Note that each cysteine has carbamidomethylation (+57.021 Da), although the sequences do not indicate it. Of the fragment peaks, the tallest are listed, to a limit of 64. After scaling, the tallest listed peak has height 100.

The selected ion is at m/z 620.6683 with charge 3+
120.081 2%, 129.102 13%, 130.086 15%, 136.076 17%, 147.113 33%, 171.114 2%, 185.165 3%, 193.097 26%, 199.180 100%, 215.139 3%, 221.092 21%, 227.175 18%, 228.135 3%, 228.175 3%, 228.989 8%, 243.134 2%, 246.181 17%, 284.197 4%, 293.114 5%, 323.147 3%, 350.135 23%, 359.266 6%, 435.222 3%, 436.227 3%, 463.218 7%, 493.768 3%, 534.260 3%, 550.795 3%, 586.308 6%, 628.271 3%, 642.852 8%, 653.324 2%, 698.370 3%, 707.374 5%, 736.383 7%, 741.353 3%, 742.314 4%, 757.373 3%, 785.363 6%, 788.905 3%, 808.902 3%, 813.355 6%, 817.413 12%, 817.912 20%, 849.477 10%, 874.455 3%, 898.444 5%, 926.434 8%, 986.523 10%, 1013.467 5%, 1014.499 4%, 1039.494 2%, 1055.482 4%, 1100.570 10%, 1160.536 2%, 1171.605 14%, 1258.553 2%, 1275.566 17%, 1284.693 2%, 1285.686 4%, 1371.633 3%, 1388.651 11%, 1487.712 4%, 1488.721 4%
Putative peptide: LIGYEIANHLDFDIVK
P(correct): 0.99
Chemical formula: C87H134N20O25 | Theoretical neutral mass: 1858.9829 Da | Cleavages seen: 12 of 15 | Order not fixed by the main ion series: D11-D13
Fragment assignments: 199.180 a2, 147.113 y1, 193.097 internal GY-CO, 350.135 internal GYE, 221.092 internal GY, 817.912 y14^2 iso1, 227.175 b2, 136.076 Imm-Y, 246.181 y2, 130.086 y1-NH3, 1171.605 y10, 129.102 y1-H2O, 817.413 y14^2, 986.523 y8, 1100.570 y9, 849.477 y7, 642.852 y11^2, 736.383 y6, 463.218 internal IGYE, 586.308 y10^2, 359.266 y3, 707.374 y12^2, 293.114 internal YE, 284.197 b3, 1285.686 y11 iso1, 215.139 internal EI-CO, 874.455 b8, 808.902 y14-NH3^2, 436.227 internal IANH, 698.370 y12-H2O^2, 788.905 y13^2, 493.768 y8^2, 550.795 y9^2, 323.147 internal ANH, 1284.693 y11, 120.081 Imm-F, 243.134 internal EI, 171.114 internal IG

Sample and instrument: Experimental condition: organism: Metallosphaera javensis; material: whole cells; treatment: none (host monoculture). Peptides were generated by digestion with trypsin. How were the spectra acquired? On Orbitrap Exploris 480, using HCD.